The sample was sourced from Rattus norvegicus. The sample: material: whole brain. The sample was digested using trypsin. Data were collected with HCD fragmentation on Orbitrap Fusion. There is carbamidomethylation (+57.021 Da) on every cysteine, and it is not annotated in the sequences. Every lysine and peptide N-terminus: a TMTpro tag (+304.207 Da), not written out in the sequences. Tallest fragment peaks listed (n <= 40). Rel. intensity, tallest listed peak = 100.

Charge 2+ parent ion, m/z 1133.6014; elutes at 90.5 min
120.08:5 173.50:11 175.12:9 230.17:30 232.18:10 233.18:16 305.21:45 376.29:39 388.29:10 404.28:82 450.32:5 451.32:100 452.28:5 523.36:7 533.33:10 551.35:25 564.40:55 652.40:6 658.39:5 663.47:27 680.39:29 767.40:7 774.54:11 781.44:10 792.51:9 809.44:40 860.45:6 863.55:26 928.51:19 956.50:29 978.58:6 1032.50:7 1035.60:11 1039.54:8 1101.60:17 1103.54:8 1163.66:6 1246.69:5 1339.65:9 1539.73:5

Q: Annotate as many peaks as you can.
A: {"451.32": "y1", "564.40": "y2", "663.47": "y3", "792.51": "y4", "863.55": "y5", "978.58": "y6", "1035.60": "y7", "1163.66": "y8", "404.28": "b1", "551.35": "b2", "680.39": "b3", "809.44": "b4", "956.50": "b5", "1103.54": "b6", "1246.69": "y9-CH4SO", "1039.54": "b6-CH4SO", "1339.65": "b9-CH4SO", "1539.73": "b11-CH4SO", "376.29": "a1", "523.36": "a2", "652.40": "a3", "781.44": "a4", "928.51": "a5", "1101.60": "precursor-CH4SO(2+)", "120.08": "Imm-F", "305.21": "whole tag"}

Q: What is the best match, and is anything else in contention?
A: VFEEFM(ox)QGDAEVLK
Posterior probability: 99%

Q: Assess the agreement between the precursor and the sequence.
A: theoretical_mz=1133.5997; error=+1.5 ppm.